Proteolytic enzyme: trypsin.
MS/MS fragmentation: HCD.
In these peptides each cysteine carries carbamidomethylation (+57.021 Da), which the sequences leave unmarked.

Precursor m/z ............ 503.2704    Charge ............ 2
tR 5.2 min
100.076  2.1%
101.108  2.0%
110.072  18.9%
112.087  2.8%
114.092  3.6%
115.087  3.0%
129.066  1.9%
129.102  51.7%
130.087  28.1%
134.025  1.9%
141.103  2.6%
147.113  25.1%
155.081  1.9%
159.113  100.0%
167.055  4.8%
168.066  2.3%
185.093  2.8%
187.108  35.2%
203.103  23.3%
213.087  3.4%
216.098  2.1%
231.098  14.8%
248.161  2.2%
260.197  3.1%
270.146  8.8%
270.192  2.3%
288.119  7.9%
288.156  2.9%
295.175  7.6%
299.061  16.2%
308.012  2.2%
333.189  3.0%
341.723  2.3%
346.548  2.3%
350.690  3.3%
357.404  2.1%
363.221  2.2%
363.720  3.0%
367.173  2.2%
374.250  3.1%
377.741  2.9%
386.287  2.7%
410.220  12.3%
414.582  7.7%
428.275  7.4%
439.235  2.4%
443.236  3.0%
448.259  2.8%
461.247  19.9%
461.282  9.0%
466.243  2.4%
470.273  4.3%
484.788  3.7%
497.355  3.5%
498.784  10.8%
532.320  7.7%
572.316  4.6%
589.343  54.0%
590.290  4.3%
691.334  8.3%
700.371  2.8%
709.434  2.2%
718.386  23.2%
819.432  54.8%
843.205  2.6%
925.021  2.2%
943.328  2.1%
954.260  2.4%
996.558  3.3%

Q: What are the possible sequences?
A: SVTEGASARK, 0.99

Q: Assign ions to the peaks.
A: 147.113 (y1), 374.250 (y3), 461.282 (y4), 532.320 (y5), 589.343 (y6), 295.175 (y6 2+), 718.386 (y7), 819.432 (y8), 410.220 (y8 2+), 187.108 (b2), 288.156 (b3), 129.102 (y1-H2O), 130.087 (y1-NH3), 572.316 (y6-NH3), 700.371 (y7-H2O), 350.690 (y7-H2O 2+), 270.146 (b3-H2O), 159.113 (a2), 129.066 (internal GA), 203.103 (internal TE-CO), 213.087 (internal TE-H2O), 216.098 (internal GAS), 231.098 (internal TE), 288.119 (internal TEG), 101.108 (imm. K), 112.087 (imm. R-NH3)

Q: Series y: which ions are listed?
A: y1, y3, y4, y5, y6, y7 and y8.

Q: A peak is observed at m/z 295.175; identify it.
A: m/z: 295.175 | Ion: y6 2+ | Description: the last 6 residues (GASARK), charge 2+

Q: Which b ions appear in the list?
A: b2 and b3.

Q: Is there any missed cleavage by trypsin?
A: Cleavage was missed after R9, for a total of 1.